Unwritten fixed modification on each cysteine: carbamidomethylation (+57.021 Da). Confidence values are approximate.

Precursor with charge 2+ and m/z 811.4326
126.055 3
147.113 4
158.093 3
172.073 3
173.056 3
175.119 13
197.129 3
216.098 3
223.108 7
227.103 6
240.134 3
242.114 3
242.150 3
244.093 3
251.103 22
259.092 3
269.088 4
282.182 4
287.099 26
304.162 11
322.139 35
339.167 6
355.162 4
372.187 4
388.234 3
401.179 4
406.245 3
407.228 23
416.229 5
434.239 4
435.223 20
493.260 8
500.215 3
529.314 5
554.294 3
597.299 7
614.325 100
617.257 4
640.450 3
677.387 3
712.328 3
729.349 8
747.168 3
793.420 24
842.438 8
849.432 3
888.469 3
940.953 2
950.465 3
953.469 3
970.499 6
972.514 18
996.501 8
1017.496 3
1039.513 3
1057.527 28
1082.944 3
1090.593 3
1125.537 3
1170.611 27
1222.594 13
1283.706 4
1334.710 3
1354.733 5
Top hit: [Acetyl]-QPAIISQLDPVNER 0.99
PTMs: acetylation on the N-terminus
Elemental formula: C70H116N20O24
Calculated mass: 1620.8471 Da
Precursor error: +2.2 ppm
Bonds covered: 10 of 13
Neutral mass: 1620.851 Da
Order not shown by the fragments: Q1-P2, P10-N12
Labelled peaks:
ion	m/z
y1-NH3	158.093
y1	175.119
PV internal	197.129
SQ internal	216.098
a2	240.134
QL internal	242.150
NE internal	244.093
b2-NH3	251.103
PAI internal	282.182
y2	304.162
b3-NH3	322.139
b3	339.167
y3-NH3	401.179
b4-H2O	434.239
b4-NH3	435.223
y5-NH3	597.299
y5	614.325
y6-NH3	712.328
y6	729.349
y7	842.438
y8-NH3	953.469
y8	970.499
y9-H2O	1039.513
y9	1057.527
y10	1170.611
y11	1283.706
y12	1354.733

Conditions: Taxonomy: Homo sapiens. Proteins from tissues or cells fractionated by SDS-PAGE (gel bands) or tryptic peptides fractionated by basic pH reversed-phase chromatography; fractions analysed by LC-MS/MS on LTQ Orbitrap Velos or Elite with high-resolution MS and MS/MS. Conditions of this sample: clinical group: histologically normal; time: adult; material: testis; extract: SDS-PAGE gel protein fractionation; method: gel fractionation, LTQ Orbitrap Elite; fraction: 06. Digestion enzyme: trypsin. Method used for fragmentation: HCD.